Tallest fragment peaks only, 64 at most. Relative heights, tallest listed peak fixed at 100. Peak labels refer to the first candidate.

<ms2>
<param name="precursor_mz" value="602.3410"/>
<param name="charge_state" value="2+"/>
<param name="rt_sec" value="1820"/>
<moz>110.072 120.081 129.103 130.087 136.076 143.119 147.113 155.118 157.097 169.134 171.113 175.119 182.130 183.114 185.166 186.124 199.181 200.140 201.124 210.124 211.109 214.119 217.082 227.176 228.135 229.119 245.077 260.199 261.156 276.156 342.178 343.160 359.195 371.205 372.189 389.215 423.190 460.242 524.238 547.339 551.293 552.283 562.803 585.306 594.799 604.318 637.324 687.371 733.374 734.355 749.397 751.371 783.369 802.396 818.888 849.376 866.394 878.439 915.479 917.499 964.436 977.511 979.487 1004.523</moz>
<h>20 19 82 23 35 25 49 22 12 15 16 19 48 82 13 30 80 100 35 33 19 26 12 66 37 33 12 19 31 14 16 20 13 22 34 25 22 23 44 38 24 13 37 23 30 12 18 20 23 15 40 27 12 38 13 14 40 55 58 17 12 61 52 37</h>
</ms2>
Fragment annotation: 120.081 imm(F), 129.103 y1-H2O, 130.087 y1-NH3, 147.113 y1, 199.181 a2, 227.176 b2, 547.339 y4, 749.397 y6, 878.439 y7, 977.511 y8
Proposed peptide: LLVESDFRPK - 0.99
Error: +1.3 ppm; Matched intensity: 26%; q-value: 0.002; Neutral mass: 1202.667 Da

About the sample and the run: Digest: trypsin. Peptide fragmentation: HCD.